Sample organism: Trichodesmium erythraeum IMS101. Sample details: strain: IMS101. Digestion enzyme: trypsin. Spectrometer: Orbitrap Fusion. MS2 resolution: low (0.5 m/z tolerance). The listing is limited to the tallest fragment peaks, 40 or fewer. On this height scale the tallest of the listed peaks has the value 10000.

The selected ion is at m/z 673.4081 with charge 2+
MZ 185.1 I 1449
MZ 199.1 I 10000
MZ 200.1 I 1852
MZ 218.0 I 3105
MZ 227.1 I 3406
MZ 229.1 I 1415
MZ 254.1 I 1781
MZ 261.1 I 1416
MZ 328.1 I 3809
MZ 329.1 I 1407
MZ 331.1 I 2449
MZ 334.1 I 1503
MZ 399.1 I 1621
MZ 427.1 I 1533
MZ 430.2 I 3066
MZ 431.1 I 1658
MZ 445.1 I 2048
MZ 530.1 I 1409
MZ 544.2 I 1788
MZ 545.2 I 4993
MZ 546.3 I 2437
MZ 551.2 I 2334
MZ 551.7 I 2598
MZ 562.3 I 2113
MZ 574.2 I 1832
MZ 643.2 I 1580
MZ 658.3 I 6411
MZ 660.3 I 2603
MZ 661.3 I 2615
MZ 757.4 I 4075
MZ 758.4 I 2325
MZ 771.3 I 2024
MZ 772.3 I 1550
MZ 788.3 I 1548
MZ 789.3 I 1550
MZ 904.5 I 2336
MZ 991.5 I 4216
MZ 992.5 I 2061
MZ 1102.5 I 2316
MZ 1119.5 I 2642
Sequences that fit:
- LIQSFVIDVIAK | confident, 99%
Mods: none; Calculated monoisotopic mass: 1344.8017 Da; Mass error: -0.0 ppm; Intensity explained: 57%; Bond coverage: 9 of 11; Species: Trichodesmium erythraeum; Neutral mass: 1344.802 Da
Fragment assignments:
ion	m/z
a2	199.1
y6	658.3
y5	545.2
y9	991.5
y7	757.4
b2	227.1
y2	218.0
y4	430.2
y10	1119.5
a6	660.3
y3	331.1
y5+i	546.3
y8	904.5
y7+i	758.4
y10-NH3	1102.5
y9+i	992.5